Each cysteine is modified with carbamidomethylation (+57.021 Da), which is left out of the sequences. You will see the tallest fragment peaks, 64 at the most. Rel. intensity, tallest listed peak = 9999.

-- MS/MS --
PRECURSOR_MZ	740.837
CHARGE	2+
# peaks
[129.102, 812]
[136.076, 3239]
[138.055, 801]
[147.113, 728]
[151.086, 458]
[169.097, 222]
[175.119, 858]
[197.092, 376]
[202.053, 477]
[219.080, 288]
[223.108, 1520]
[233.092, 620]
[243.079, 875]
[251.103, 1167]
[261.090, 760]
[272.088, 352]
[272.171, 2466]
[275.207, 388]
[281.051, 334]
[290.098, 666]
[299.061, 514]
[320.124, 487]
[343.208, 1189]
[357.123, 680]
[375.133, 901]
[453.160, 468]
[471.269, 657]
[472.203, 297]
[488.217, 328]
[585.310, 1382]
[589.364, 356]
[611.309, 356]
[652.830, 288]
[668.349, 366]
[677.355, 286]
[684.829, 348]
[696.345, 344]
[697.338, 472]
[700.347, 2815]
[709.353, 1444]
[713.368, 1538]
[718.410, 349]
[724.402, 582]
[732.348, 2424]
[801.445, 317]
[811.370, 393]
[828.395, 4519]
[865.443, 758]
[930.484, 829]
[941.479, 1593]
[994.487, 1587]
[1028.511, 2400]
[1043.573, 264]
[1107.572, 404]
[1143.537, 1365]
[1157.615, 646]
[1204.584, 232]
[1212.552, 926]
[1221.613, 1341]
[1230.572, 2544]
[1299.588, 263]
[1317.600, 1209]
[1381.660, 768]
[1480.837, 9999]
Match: YSSDSLDQNQAPR (99%)
Formula: C60H93N19O25
Intensity explained: 47%
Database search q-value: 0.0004
From protein: Uncharacterized protein LOC104241896 (LOC104241896, A0A1U7Y7D0)
Protein positions: 1039-1051
Neutral mass: 1479.659 Da
Peak annotations: 136.076 immonium Y; 169.097 int. AP; 175.119 y(1); 223.108 a(2); 233.092 b(2)-H2O; 251.103 b(2); 272.088 int. SSD-H2O; 272.171 y(2); 290.098 int. SSD; 320.124 b(3)-H2O; 343.208 y(3); 453.160 b(4); 471.269 y(4); 585.310 y(5); 696.345 y(6)-NH3; 713.368 y(6); 811.370 y(7)-NH3; 828.395 y(7); 941.479 y(8); 1028.511 y(9); 1143.537 y(10); 1212.552 y(11)-H2O; 1230.572 y(11); 1299.588 y(12)-H2O; 1317.600 y(12)

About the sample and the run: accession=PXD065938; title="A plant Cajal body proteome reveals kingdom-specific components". The material is from Nicotiana benthamiana. The proteins had been digested by trypsin. The peak lists were processed by MaxQuant, which moves fragments of known charge to their 1+ m/z.